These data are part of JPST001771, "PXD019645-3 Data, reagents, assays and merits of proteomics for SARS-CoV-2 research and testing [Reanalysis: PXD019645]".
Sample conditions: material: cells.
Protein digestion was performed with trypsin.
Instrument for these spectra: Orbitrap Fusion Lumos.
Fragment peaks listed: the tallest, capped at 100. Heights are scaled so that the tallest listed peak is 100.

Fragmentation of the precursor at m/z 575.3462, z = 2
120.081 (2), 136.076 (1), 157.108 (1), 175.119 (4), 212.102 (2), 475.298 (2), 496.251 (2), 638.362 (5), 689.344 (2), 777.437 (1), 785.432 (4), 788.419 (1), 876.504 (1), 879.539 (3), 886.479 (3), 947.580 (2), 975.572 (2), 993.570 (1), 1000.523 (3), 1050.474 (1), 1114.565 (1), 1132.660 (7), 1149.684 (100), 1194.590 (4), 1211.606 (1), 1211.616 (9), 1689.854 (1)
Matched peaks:
m/z 157.108: y1-18
m/z 175.119: y1
m/z 777.437: b7
m/z 876.504: b8
m/z 879.539: y8
m/z 947.580: a9
m/z 975.572: b9
m/z 1149.684: p
Proposed peptides: {"RNPNVPVVVR": "high"}
Mods: none
Molecular formula: C50H88N18O13
Intensity explained: 68%
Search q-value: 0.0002
Precursor neutral mass: 1148.678 Da